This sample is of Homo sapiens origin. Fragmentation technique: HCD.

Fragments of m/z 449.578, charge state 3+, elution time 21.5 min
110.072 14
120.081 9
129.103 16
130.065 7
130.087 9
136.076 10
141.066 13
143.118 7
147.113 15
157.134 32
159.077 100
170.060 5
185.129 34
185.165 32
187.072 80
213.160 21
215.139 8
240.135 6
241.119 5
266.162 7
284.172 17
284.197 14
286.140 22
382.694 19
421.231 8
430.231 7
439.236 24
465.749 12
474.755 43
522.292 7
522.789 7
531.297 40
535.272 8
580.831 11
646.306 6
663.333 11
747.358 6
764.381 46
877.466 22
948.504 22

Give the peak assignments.
110.072 is immonium H; 129.103 is y1-H2O; 130.087 is y1-NH3; 147.113 is y1; 157.134 is internal-LA-CO; 159.077 is a2; 185.129 is internal-LA; 185.165 is internal-VL-CO; 187.072 is b2; 213.160 is internal-VL; 215.139 is internal-LT; 266.162 is y2-H2O; 284.172 is y2; 284.197 is internal-AVL; 286.140 is b3; 382.694 is y6 2+; 421.231 is y3; 430.231 is y7-H2O 2+; 439.236 is y7 2+; 465.749 is y8-H2O 2+; 474.755 is y8 2+; 522.292 is y9-H2O 2+; 522.789 is y9-NH3 2+; 531.297 is y9 2+; 535.272 is y4; 580.831 is y10 2+; 646.306 is y5-NH3; 663.333 is y5; 747.358 is y6-NH3; 764.381 is y6; 877.466 is y7; 948.504 is y8

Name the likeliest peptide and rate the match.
{"DAVLALTQNHHK": 0.99}

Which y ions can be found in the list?
y1, y2, y3, y4, y5, y6, y7, y8, y9 and y10.

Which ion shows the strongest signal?
Ion: a2. m/z: 159.077. Corresponds to the first 2 residues (DA), charge 1+, minus CO.